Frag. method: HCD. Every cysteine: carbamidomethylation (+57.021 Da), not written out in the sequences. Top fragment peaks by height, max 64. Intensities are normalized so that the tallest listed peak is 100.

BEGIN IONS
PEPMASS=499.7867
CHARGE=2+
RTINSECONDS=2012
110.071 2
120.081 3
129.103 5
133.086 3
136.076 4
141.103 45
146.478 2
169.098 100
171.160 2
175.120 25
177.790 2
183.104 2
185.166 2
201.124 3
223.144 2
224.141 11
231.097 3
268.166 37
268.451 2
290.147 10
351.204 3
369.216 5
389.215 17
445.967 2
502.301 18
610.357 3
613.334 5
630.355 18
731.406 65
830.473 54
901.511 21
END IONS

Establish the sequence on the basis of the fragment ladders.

Precursor m/z = 499.7867, charge = 2+, neutral mass = 997.559 Da.

y ions: C-terminus first, starting mass water plus a proton (19.018):
y1 175.120: +156.102 = R
y2 290.147: +115.027 = D
y3 389.215: +99.068 = V
y4 502.301: +113.086 = L/I
y5 630.355: +128.054 = Q
y6 731.406: +101.051 = T
y7 830.473: +99.067 = V
y8 901.511: +71.038 = A
How far from the last y ion to MH+? 97.06 = P

The b series goes from the N-terminus, and its starting value is a proton (1.007):
b2 169.098: +168.091 = perhaps A + P (order unknown)
b3 268.166: +99.068 = V
b4 369.216: +101.050 = T
b6 610.357: +241.141 = perhaps L/I + Q (order unknown)
How far from the last b ion to MH+ minus water? 370.20 = residues left unassigned

PAVTQLVDR, calculated mass 997.556 Da, is the peptide that was matched. Note that the steps do not separate L from I.

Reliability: confident
Annotated peaks:
m/z 169.10: b2
m/z 731.41: y6
m/z 830.47: y7
m/z 141.10: a2
m/z 268.17: b3
m/z 175.12: y1
m/z 901.51: y8
m/z 630.36: y5
m/z 502.30: y4
m/z 389.22: y3
m/z 290.15: y2
m/z 369.22: b4
m/z 613.33: y5-NH3
m/z 610.36: b6
m/z 351.20: b4-H2O
m/z 201.12: int. VT